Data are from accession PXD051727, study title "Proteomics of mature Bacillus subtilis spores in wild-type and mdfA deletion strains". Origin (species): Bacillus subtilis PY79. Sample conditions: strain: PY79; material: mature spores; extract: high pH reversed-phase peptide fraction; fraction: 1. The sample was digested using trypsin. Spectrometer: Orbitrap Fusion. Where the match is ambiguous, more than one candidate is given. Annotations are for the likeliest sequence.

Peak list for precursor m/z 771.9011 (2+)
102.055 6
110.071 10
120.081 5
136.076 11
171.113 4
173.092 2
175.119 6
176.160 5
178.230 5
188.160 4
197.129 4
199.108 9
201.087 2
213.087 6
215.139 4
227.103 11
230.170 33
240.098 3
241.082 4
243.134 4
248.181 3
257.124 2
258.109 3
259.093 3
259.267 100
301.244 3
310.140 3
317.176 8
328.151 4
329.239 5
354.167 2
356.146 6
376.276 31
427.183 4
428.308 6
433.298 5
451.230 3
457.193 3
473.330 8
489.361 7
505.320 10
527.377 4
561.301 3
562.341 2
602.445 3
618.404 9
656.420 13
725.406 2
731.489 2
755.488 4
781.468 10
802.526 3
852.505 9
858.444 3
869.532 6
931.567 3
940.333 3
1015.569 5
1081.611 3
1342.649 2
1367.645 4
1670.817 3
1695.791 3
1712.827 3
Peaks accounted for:
| m/z | ion |
|---|---|
| 376.28 | y1 |
| 505.32 | y2 |
| 618.40 | y3 |
| 781.47 | y4 |
| 852.51 | y5 |
| 1015.57 | y6 |
| 199.11 | b2 |
| 328.15 | b3 |
| 457.19 | b4 |
| 310.14 | b3-H2O |
| 171.11 | a2 |
| 356.15 | int PEE |
| 427.18 | int PEEA |
| 102.06 | imm(E) |
| 136.08 | imm(Y) |
| 230.17 | whole tag |
Call: TPEEAYAYLEK[+229.1629]
Match confidence: 99%
Monoisotopic mass: 1541.7816 Da | Intensity explained: 34% | Backbone bonds with an ion: 9 of 10 | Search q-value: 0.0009 | Protein: Aspartyl/glutamyl-tRNA(Asn/Gln) amidotransferase subunit B (gatB, O30509) | Position in protein: 160-170 | Taxon: Bacillus subtilis | Measured neutral mass: 1541.788 Da | Order not shown by the fragments: T1-P2